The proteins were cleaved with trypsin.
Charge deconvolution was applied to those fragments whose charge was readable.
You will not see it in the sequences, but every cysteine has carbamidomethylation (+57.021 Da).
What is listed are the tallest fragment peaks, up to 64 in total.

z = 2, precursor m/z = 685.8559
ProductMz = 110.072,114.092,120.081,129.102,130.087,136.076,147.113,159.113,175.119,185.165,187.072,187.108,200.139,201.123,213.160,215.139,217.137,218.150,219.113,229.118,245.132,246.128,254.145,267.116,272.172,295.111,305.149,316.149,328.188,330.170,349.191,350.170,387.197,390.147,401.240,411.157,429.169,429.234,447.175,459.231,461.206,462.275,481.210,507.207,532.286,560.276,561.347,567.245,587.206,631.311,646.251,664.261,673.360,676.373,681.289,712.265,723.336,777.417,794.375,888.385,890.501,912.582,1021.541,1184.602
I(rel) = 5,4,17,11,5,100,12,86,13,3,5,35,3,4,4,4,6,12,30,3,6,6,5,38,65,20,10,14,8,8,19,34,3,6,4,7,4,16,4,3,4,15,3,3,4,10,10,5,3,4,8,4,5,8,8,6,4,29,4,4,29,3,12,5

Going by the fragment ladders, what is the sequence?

In neutral form, the 2+ precursor at m/z 685.8559 has a mass of 1369.697 Da.

y ions, from the C-terminus, starting at water plus a proton (19.018):
y1 147.113: +128.095 = K
y2 218.150: +71.037 = A
y3 349.191: +131.041 = M
y4 462.275: +113.084 = L/I
y5 561.347: +99.072 = V
y6 676.373: +115.026 = D
y7 777.417: +101.044 = T
y8 890.501: +113.084 = L/I
y9 1021.541: +131.040 = M
y10 1184.602: +163.061 = Y
Subtract the last y ion from the whole peptide (MH+): 186.10 = possibly S + V (order not shown)

b-ion series, N-terminus onward, starting at 1.007 (a proton):
b2 187.108: +186.101 = possibly S + V (order not shown)
b3 350.170: +163.062 = Y
b4 481.210: +131.040 = M

These steps get as far as <186.101>YMLTDVLMAK, leaving the gaps open. L stands for leucine or isoleucine, which have the same mass.

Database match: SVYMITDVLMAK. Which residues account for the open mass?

- SV: calculated 186.100, observed 186.101
The peptide's calculated mass is 1369.699 Da.

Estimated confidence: near certain, 99%
Fragment ions:
- 129.102: y1-H2O
- 130.087: y1-NH3
- 136.076: Y immonium
- 147.113: y1
- 159.113: a2
- 185.165: internal VL-CO
- 187.108: b2
- 200.139: y2-H2O
- 201.123: y2-NH3
- 213.160: internal VL
- 215.139: internal IT
- 217.137: internal MI-CO
- 218.150: y2
- 245.132: internal MI
- 267.116: internal YM-CO
- 295.111: internal YM
- 316.149: internal TDV
- 328.188: internal DVL
- 349.191: y3
- 350.170: b3
- 429.234: internal ITDV
- 461.206: internal MITD
- 462.275: y4
- 481.210: b4
- 561.347: y5
- 676.373: y6
- 777.417: y7
- 890.501: y8
- 1021.541: y9
- 1184.602: y10